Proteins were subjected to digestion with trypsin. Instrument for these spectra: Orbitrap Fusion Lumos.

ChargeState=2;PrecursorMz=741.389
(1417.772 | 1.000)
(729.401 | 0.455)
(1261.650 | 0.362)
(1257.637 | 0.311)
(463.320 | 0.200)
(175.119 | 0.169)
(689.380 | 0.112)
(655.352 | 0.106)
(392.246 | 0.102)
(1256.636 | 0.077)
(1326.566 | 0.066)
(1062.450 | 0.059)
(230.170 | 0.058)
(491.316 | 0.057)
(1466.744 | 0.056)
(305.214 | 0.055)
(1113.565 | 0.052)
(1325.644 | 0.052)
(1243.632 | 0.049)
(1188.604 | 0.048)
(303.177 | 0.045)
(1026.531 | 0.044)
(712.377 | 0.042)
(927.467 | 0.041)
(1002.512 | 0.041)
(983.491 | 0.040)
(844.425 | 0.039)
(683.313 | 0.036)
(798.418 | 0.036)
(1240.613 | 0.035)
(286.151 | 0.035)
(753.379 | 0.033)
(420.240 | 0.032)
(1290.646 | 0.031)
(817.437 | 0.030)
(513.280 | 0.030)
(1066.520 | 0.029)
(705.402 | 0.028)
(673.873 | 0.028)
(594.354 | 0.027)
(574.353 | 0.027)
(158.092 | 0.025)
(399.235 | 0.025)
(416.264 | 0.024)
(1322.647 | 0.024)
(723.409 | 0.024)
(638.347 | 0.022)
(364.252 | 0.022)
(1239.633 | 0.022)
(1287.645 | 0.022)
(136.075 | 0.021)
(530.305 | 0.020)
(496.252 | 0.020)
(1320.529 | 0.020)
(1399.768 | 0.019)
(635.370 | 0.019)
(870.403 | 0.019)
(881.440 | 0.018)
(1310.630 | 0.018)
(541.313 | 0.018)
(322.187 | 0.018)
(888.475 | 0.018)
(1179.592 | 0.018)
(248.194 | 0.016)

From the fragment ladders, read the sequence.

The precursor at m/z 741.389 with charge 2+ has a neutral mass of 1480.763 Da.

y series, C-terminal residue first, counted from water plus a proton (19.018):
y1 175.119: +156.101 = R
y2 303.177: +128.058 = Q
y3 416.264: +113.087 = L/I
y4 530.305: +114.041 = N
y6 729.401: +199.096 = possibly A + Q (order not shown)
y7 844.425: +115.024 = D
Remaining mass between the last y ion and MH+: 637.35 = possibly F + W, after taking off the terminal +304.21 (order not shown)

b ions: N-terminus first, starting mass one proton (1.007):
b1 392.246: +391.239 = S with the terminal +304.21
b2 491.316: +99.070 = V
b3 638.347: +147.031 = M(+15.99)
b4 753.379: +115.032 = D
b5 881.440: +128.061 = Q
b7 1066.520: +185.080 = possibly A + N, or G + Q (order not shown)
b8 1179.592: +113.072 = L/I
Remainder from the last b ion to MH+ minus water: 284.17 = possibly Q + R (order not shown)

b 881.440 plus y 530.305 differs from the neutral mass plus two protons by 71.03 = A

[+304.2071]-SVM[+15.9949]DQANLQR is the matched peptide, and its calculated mass is 1480.763 Da. The masses do not tell L from I, so that choice is not read from the ladders.

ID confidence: secure, 99%
Labelled peaks: 175.119 = y1+ +R; 303.177 = y2+ +Q; 416.264 = y3+ +L; 530.305 = y4+ +N; 729.401 = y6+ +QA; 844.425 = y7+ +D; 392.246 = b1+ +[+304.2071]-S; 491.316 = b2+ +V; 638.347 = b3+ +M[+15.9949]; 753.379 = b4+ +D; 881.440 = b5+ +Q; 1066.520 = b7+ +AN; 1179.592 = b8+ +L; 158.092 = y1-NH3+; 286.151 = y2-NH3+; 399.235 = y3-NH3+; 513.280 = y4-NH3+; 712.377 = y6-NH3+; 927.467 = y8-CH4SO+; 1026.531 = y9-CH4SO+; 574.353 = b3-CH4SO+; 689.380 = b4-CH4SO+; 817.437 = b5-CH4SO+; 888.475 = b6-CH4SO+; 1002.512 = b7-CH4SO+; 1290.646 = b9-NH3+; 364.252 = a1+; 463.320 = a2+; 305.214 = intact tag